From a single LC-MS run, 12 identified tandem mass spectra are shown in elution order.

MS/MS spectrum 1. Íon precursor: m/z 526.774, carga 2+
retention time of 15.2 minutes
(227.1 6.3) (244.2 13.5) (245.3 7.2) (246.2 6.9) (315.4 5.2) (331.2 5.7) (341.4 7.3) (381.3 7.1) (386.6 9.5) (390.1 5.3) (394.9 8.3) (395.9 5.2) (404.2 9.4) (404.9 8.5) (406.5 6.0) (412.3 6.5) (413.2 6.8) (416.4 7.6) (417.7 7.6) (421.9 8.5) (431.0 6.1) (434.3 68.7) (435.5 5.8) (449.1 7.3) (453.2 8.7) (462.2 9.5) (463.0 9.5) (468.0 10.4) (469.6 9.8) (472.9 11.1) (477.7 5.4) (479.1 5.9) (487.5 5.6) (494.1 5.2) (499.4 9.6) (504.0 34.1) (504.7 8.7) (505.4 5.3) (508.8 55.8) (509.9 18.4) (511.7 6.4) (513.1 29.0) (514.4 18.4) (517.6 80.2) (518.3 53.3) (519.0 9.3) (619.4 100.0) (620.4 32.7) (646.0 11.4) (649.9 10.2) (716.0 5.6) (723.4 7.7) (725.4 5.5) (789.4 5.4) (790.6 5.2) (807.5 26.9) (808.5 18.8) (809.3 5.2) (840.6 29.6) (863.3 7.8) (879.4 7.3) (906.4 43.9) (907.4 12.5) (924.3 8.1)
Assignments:
434.3,y4
244.2,b2 +SR
619.4,b5 +YPD
807.5,b7 +ST
404.2,b7++
906.4,b8 +V
416.4,y4-H2O
227.1,b2-NH3
390.1,b3-NH3
789.4,b7-H2O
517.6,precursor-H2O++
435.5,y4 iso1
620.4,b5 iso1
907.4,b8 iso1
Peptide matches:
- SRYPDSTVK (confidence 99%)
Mods: none
Elemental formula: C45H73N13O16
Matched intensity: 42%
Bond coverage: 4 of 8
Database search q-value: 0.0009
From protein: ATP-dependent 6-phosphofructokinase (pfk, O15648)

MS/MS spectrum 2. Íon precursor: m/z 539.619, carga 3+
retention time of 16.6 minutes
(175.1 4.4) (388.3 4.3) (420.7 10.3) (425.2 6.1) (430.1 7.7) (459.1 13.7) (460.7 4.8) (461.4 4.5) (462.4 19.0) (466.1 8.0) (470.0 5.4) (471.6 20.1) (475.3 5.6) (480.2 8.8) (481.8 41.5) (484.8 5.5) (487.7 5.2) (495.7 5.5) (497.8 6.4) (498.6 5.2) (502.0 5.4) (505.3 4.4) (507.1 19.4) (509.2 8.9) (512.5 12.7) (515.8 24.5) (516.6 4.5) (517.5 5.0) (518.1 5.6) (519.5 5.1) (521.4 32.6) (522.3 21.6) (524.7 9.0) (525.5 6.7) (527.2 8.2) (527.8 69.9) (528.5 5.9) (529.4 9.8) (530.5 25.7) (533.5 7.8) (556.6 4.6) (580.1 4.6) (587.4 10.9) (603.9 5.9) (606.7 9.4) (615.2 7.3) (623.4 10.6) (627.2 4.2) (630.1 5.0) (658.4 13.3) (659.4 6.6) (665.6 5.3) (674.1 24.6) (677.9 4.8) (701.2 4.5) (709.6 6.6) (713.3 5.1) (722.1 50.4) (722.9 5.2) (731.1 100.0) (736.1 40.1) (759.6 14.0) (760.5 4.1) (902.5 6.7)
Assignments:
388.3,y3 +IQK
459.1,y4 +A
587.4,y5 +Q
658.4,y6 +A
759.6,y7 +T
623.4,y11++
674.1,y12++ +T
731.1,y13++ +N
480.2,b9++
515.8,b10++ +A
736.1,b14++
722.1,y13-H2O++
420.7,b8-H2O++
507.1,b10-H2O++
659.4,y6 iso1
760.5,y7 iso1
Peptide matches:
- GVNTNRDTTAQAIQK (confidence 99%)
Mods: none
Elemental formula: C65H113N23O25
Matched intensity: 42%
Bond coverage: 9 of 14
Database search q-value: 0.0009
From protein: SAM-dependent MTase RsmB/NOP-type domain-containing protein (Tb11.01.0950, Q384A7)

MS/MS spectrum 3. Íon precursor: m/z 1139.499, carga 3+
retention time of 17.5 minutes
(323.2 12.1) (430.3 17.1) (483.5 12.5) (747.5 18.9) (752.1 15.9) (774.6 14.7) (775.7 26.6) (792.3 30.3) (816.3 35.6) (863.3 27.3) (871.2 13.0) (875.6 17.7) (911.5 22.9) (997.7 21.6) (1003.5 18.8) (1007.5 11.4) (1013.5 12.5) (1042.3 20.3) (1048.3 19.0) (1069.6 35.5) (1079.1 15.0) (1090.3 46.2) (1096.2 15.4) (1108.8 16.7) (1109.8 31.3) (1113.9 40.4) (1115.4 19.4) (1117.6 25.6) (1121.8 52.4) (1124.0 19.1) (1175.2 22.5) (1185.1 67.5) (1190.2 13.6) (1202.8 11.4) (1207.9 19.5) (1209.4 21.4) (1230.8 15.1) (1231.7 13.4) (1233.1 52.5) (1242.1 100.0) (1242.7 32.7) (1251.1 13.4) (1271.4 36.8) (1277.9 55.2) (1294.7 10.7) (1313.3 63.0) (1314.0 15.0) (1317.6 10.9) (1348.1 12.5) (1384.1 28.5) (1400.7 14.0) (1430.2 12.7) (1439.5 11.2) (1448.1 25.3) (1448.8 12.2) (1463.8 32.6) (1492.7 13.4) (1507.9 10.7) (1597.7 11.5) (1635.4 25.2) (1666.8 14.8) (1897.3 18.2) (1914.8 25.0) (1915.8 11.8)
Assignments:
747.5,y7
1003.5,y9 +QQ
1317.6,y12 +GEQ
752.1,y14++ +GQ
816.3,y15++ +E
997.7,y19++
1069.6,y21++ +SG
1185.1,y24++ +SGS
1242.1,y25++ +N
1277.9,y26++ +A
1313.3,y27++ +A
1384.1,y29++ +AA
1448.1,y30++ +Q
792.3,b7
863.3,b8 +A
1048.3,b10 +AN
1597.7,b17
1914.8,b20 +STE
1079.1,b23++ +GQG
1207.9,b25++ +EQ
1271.4,b26++ +Q
1463.8,b29++ +QQQ
1233.1,y25-H2O++
1492.7,b16-H2O
1915.8,b20 iso1
Peptide matches:
- TEYQQAAAANSGSSGSSSTEGQGEQQQQQASGEK (confidence 90%)
Mods: none
Elemental formula: C133H210N44O62
Matched intensity: 51%
Bond coverage: 17 of 33
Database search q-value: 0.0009
From protein: Heat shock 70 kDa protein, mitochondrial, putative (Tb06.4F7.750, Q585X3)

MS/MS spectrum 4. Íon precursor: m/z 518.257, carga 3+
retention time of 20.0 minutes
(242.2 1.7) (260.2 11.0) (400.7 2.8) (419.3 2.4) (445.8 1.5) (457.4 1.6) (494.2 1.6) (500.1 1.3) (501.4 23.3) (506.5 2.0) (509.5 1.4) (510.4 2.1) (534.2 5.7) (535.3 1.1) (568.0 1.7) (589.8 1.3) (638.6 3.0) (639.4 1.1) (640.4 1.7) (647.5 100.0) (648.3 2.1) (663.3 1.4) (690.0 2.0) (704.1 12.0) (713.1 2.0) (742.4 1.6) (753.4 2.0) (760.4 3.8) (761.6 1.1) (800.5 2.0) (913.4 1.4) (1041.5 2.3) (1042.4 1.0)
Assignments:
260.2,y2 +IK
753.4,y6
510.4,y8++ +EH
419.3,b3 +RFD
534.2,b4 +D
663.3,b5 +E
800.5,b6 +H
400.7,b6++
1041.5,b8 +IQ
647.5,b10++ +HD
704.1,b11++ +I
501.4,y8-H2O++
535.3,b4 iso1
1042.4,b8 iso1
Peptide matches:
- RFDDEHIQHDIK (confidence 99%)
Mods: none
Elemental formula: C67H101N21O22
Matched intensity: 83%
Bond coverage: 7 of 11
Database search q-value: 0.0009
From protein: Heat shock 70 kDa protein, mitochondrial, putative (Tb06.4F7.750, Q585X3)

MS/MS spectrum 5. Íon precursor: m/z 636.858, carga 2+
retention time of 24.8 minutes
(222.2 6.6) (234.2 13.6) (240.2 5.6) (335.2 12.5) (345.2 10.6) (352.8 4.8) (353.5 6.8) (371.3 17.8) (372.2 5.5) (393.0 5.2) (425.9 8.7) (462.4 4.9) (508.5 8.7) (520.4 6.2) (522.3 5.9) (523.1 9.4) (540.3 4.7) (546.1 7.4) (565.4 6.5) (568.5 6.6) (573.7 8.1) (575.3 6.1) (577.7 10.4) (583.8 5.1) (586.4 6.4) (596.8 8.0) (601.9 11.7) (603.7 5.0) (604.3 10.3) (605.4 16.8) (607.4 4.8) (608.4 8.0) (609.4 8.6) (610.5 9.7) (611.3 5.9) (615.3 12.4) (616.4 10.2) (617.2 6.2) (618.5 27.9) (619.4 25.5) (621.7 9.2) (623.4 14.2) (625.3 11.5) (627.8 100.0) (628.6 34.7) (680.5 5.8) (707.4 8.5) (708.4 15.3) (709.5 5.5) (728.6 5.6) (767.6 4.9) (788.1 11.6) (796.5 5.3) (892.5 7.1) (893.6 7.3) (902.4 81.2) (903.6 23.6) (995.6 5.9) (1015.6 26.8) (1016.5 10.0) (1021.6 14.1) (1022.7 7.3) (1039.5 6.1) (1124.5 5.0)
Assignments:
234.2,y2 +SK
462.4,y4 +VE
575.3,y5 +L
352.8,y6++ +E
902.4,y8 +PT
1015.6,y9 +L
508.5,y9++
371.3,b3 +EKL
1039.5,b9
345.2,y3-H2O
240.2,b2-H2O
680.5,b6-H2O
892.5,b8-H2O
893.6,b8-NH3
1021.6,b9-H2O
627.8,precursor-H2O++
372.2,b3 iso1
903.6,y8 iso1
1016.5,y9 iso1
Peptide matches:
- EKLPTELVESK (confidence 99%)
Mods: none
Elemental formula: C56H97N13O20
Matched intensity: 45%
Bond coverage: 6 of 10
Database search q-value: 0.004
From protein: Thimet oligopeptidase A, putative (Tb07.8P12.250, Q57U35)

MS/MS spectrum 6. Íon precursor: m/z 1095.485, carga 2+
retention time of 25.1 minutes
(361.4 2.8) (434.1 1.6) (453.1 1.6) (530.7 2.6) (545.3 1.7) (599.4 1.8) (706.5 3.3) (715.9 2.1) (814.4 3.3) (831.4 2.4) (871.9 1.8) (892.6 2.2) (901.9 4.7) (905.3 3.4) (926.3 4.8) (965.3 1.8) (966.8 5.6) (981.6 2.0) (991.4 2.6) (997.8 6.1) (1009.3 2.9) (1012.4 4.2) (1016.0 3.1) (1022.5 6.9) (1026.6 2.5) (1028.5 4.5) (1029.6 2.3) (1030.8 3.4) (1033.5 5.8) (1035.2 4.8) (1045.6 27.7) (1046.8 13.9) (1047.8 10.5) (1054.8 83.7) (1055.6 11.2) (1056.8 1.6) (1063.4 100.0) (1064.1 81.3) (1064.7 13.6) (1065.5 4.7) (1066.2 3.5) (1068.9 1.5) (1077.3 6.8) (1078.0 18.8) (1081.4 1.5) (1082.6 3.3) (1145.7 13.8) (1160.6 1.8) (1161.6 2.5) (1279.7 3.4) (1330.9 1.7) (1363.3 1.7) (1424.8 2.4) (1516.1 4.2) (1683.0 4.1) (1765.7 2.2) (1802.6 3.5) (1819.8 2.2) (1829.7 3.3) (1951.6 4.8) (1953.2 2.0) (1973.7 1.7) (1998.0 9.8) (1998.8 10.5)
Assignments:
361.4,y3 +ADR
1045.6,y9
1819.8,y15
1145.7,b9
1829.7,b15
1028.5,y9-NH3
1802.6,y15-NH3
1012.4,b8-H2O
1998.0,b17-H2O
1029.6,y9-NH3 iso1
1046.8,y9 iso1
Peptide matches:
- EQIENM[+15.9949]IRDSEMHAEADR (confidence 90%)
Mods: oxidation on M6
Elemental formula: C86H140N28O35S2
Matched intensity: 16%
Bond coverage: 3 of 17
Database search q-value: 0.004
From protein: Heat shock 70 kDa protein, mitochondrial, putative (Tb06.4F7.750, Q585X3)

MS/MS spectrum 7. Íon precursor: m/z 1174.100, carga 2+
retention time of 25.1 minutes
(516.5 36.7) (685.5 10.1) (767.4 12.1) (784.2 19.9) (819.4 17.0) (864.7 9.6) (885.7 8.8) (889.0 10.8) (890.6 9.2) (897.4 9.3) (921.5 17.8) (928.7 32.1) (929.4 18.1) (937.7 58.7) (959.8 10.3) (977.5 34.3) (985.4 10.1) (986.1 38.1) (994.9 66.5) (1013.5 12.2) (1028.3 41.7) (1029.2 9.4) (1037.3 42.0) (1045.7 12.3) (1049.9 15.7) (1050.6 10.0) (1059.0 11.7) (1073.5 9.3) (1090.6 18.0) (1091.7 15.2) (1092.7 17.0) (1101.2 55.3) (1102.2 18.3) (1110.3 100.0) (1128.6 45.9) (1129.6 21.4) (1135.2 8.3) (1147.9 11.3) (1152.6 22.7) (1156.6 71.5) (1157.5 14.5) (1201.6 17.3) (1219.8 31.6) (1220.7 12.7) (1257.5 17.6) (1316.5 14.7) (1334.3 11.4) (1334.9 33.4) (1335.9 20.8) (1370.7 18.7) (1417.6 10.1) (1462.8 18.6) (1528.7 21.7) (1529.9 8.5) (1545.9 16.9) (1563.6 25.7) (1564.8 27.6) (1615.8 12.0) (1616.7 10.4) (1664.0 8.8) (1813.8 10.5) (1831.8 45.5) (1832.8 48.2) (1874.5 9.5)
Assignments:
516.5,y4
819.4,y7 +STD
890.6,y8 +A
977.5,y9 +S
1090.6,y10 +L
1219.8,y11 +E
1334.9,y12 +D
1462.8,y13 +K
1563.6,y14 +T
889.0,y16++ +NV
937.7,y17++ +P
994.9,y18++ +N
1059.0,y19++ +E
685.5,b6
784.2,b7 +V
1013.5,b9 +TK
1128.6,b10 +D
1257.5,b11 +E
1370.7,b12 +L
1528.7,b14 +SA
1615.8,b15 +S
1831.8,b17 +TD
1037.3,b19++ +KL
1101.2,b20++ +Q
1073.5,y10-NH3
1201.6,y11-H2O
1545.9,y14-H2O
767.4,b7-NH3
1813.8,b17-H2O
985.4,a9 or y18-H2O++
1091.7,y10 iso1
1129.6,b10 iso1
1220.7,y11 iso1
1335.9,y12 iso1
1529.9,b14 iso1
1616.7,b15 iso1
1832.8,b17 iso1
Peptide matches:
- VMENPNVTKDELSASTDKLQK (confidence 99%)
Mods: none
Elemental formula: C98H167N27O37S
Matched intensity: 60%
Bond coverage: 17 of 20
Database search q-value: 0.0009
From protein: Heat shock 70 kDa protein, mitochondrial, putative (Tb06.4F7.750, Q585X3)

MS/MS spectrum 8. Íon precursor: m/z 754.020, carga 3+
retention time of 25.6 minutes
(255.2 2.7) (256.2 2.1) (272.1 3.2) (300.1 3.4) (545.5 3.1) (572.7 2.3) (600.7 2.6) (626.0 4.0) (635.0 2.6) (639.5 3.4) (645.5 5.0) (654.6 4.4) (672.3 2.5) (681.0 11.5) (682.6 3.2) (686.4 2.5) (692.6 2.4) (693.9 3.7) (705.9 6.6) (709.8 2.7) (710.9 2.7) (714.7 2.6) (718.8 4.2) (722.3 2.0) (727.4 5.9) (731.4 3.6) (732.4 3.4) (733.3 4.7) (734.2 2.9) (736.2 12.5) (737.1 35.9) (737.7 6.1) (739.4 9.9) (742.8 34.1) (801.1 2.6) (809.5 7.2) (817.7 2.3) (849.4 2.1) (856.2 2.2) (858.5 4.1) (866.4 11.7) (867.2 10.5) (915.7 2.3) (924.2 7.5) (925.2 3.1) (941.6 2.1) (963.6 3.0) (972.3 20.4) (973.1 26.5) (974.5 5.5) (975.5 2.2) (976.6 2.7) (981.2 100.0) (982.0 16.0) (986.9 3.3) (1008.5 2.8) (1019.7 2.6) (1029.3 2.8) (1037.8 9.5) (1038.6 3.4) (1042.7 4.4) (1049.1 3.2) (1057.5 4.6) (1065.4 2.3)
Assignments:
974.5,y7
681.0,y11++
809.5,y13++ +QE
866.4,y14++ +N
981.2,y16++ +ND
1037.8,y17++ +L
300.1,b2 +WL
1057.5,b17++
736.2,y12-H2O++
972.3,y16-H2O++ or y16-NH3++
975.5,y7 iso1
Peptide matches:
- WLNDNQEASLDEYNHRQK (confidence 99%)
Mods: none
Elemental formula: C96H142N30O34
Matched intensity: 39%
Bond coverage: 7 of 17
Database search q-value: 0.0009
From protein: Heat shock protein 70 (Tb11.01.3110, Q383E5)

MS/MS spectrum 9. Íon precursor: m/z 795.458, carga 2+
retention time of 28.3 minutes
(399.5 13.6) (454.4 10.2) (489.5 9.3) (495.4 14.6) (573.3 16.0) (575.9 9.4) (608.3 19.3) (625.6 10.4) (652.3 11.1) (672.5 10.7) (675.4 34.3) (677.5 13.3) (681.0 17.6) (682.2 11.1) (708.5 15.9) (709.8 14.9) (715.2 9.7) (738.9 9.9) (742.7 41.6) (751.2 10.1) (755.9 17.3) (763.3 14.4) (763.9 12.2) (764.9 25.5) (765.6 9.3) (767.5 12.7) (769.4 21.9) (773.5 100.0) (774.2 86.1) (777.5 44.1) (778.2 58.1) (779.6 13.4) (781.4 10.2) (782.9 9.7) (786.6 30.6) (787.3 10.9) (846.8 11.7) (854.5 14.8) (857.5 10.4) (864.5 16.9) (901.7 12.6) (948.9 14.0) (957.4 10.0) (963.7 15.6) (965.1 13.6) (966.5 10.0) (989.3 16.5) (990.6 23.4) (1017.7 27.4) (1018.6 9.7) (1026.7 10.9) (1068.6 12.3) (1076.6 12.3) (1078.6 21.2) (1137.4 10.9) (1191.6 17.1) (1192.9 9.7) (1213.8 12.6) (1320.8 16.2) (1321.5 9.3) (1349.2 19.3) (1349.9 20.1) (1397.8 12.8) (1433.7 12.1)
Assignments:
573.3,y5
864.5,y7 +QY
1078.6,y9 +LT
1191.6,y10 +L
1320.8,y11 +E
738.9,y12++ +R
854.5,b7
1017.7,b8 +Y
1213.8,b10 +PV
495.4,b4-NH3
608.3,b5-NH3
1397.8,b12-H2O
708.5,b6-H2O or b12++
786.6,precursor-H2O++
1018.6,b8 iso1
Peptide matches:
- IRELLTQYPVTTR (confidence 99%)
Mods: none
Elemental formula: C71H120N20O21
Matched intensity: 22%
Bond coverage: 8 of 12
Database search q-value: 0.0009
From protein: fumarate hydratase (Tb03.26J7.860, Q580J2)

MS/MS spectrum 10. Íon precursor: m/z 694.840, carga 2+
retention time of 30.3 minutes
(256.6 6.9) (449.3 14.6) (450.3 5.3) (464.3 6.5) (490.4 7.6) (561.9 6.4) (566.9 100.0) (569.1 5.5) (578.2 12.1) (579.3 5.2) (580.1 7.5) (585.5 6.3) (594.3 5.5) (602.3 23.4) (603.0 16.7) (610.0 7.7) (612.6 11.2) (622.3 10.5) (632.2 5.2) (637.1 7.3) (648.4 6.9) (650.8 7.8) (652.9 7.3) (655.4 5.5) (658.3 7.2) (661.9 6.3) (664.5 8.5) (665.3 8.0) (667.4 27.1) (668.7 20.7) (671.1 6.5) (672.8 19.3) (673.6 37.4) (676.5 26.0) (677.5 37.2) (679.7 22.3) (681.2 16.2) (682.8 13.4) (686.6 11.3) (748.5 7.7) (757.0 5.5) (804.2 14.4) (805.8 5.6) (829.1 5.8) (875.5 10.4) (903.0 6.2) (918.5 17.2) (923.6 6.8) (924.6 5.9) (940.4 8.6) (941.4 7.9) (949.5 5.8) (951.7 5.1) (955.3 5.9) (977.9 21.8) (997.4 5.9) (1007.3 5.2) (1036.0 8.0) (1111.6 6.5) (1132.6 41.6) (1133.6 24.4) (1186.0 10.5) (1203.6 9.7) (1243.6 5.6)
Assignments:
449.3,y4
578.2,y5 +E
875.5,y8 +ALL
1132.6,y10 +PC[+57.0215]
566.9,y10++
1203.6,y11 +A
602.3,y11++
940.4,b9
997.4,b10 +G
1111.6,b11-NH3
450.3,y4 iso1
579.3,y5 iso1
1133.6,y10 iso1
Peptide matches:
- ANAPC[+57.0215]ALLEGMNK (confidence 99%)
Mods: carbamidomethylation on C5
Elemental formula: C57H97N17O19S2
Matched intensity: 32%
Bond coverage: 6 of 12
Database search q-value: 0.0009
From protein: Ribonuclease L inhibitor, putative (Tb10.70.6290, Q38C78)

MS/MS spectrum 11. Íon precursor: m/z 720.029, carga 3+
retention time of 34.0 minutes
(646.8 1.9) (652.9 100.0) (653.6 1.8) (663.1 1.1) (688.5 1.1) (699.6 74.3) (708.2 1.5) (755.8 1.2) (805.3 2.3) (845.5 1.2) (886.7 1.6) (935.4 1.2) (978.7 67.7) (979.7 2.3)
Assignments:
805.3,y15++
978.7,y18++ +PSY
652.9,y18+++
Peptide matches:
- TTPSYVSFSETERLVGDAAK (confidence 90%)
Mods: none
Elemental formula: C94H148N24O34
Matched intensity: 66%
Bond coverage: 2 of 19
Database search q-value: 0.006
From protein: Heat shock 70 kDa protein, putative (Tb07.29K4.620, Q57VR7)

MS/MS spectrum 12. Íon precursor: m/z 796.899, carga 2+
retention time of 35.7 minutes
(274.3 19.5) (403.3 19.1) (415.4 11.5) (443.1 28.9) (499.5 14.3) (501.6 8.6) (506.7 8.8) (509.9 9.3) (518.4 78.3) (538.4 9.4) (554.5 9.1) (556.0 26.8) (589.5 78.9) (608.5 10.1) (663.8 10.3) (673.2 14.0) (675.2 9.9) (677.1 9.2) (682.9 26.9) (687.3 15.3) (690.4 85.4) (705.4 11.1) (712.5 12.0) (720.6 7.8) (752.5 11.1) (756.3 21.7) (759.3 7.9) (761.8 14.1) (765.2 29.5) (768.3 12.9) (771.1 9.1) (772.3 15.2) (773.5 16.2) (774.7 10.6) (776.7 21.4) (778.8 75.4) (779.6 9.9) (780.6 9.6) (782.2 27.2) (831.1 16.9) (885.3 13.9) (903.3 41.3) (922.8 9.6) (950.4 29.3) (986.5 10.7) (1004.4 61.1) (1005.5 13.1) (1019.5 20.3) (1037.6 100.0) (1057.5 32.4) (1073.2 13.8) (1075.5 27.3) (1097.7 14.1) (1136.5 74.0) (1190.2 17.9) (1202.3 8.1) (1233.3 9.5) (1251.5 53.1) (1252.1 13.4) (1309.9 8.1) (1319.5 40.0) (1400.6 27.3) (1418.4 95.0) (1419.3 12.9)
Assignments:
274.3,y2 +VR
403.3,y3 +E
518.4,y4 +D
589.5,y5 +A
690.4,y6 +T
950.4,y8 +M[+15.9949]L
1037.6,y9 +S
1136.5,y10 +V
1251.5,y11 +D
682.9,y12++ +I
556.0,b5
903.3,b8 +SM[+15.9949]L
1004.4,b9 +T
1075.5,b10 +A
1319.5,b12 +DE
1418.4,b13 +V
673.2,y6-NH3
772.3,b7-H2O
885.3,b8-H2O
986.5,b9-H2O
1057.5,b10-H2O
1400.6,b13-H2O
1005.5,b9 iso1
1419.3,b13 iso1
Peptide matches:
- DLIDVSM[+15.9949]LTADEVR (confidence 99%)
Mods: oxidation on M7
Elemental formula: C66H113N17O26S
Matched intensity: 63%
Bond coverage: 11 of 13
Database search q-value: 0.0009
From protein: Aminopeptidase P1, putative (Tb03.30P12.1110, Q57ZA2)

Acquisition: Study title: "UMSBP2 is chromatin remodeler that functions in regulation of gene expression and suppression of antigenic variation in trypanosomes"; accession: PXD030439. In terms of species, the sample is from Trypanosoma brucei. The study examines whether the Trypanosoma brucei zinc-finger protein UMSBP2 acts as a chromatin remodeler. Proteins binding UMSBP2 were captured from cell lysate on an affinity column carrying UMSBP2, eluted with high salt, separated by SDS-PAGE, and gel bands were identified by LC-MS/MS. Experimental condition: material: cell lysate; treatment: affinity pull-down with TbUMSBP2 bait; extract: high-salt eluate, SDS-PAGE gel band, tryptic digest. The digest was prepared with trypsin. Note that the data were acquired on LTQ Orbitrap with CID fragmentation. Fragment tolerance: 0.5 m/z.